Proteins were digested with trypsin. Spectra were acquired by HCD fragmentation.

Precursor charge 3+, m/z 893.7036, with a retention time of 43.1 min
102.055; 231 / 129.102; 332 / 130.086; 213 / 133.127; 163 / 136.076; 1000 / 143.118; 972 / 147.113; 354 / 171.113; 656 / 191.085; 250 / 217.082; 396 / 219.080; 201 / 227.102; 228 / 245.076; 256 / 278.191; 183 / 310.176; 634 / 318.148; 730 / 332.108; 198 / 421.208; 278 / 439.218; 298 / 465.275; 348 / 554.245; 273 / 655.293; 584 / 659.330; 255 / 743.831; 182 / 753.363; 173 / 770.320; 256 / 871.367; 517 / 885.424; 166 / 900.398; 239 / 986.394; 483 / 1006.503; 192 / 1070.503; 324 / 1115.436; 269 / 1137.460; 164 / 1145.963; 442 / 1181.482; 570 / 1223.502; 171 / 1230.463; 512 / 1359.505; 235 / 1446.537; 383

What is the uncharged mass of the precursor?
With 1.00728 as the proton mass, (m/z − 1.00728) × 3 = 2678.089 Da.

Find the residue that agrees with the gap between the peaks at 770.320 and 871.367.
The gap equals 101.047 and corresponds to threonine (T), which has a residue mass of 101.048.

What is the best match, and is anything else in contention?
GLM(ox)AGGRPEGQYSEDEDTDTDEYK [0.99]

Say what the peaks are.
immonium E (102.06), y1-H2O+ (129.10), y1-NH3+ (130.09), immonium Y (136.08), a2+ (143.12), y1+ (147.11), b2+ (171.11), int M(ox)A-CO (191.09), int SE (217.08), int M(ox)A (219.08), int PE (227.10), int ED (245.08), y2+ (310.18), b3+ (318.15), int SED (332.11), y3-H2O+ (421.21), y3+ (439.22), y4+ (554.25), y5+ (655.29), b7+ (659.33), y6+ (770.32), y7+ (871.37), b9+ (885.42), y8+ (986.39), b11-CH4SO+ (1006.50), b11+ (1070.50), y9+ (1115.44), y20-NH3++ (1137.46), y20++ (1145.96), y21++ (1181.48), y10+ (1230.46), y11+ (1359.51), y12+ (1446.54)

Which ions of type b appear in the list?
b2, b3, b7, b9 and b11.

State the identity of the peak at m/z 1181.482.
What appears at m/z 1181.482 is y21++, namely the last 21 residues (AGGRPEGQYSEDEDTDTDEYK), charge 2+.

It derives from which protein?
Chaperone Ric-8A (RIC8A, Q9NPQ8), residues 424 to 447.

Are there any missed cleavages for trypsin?
No, none.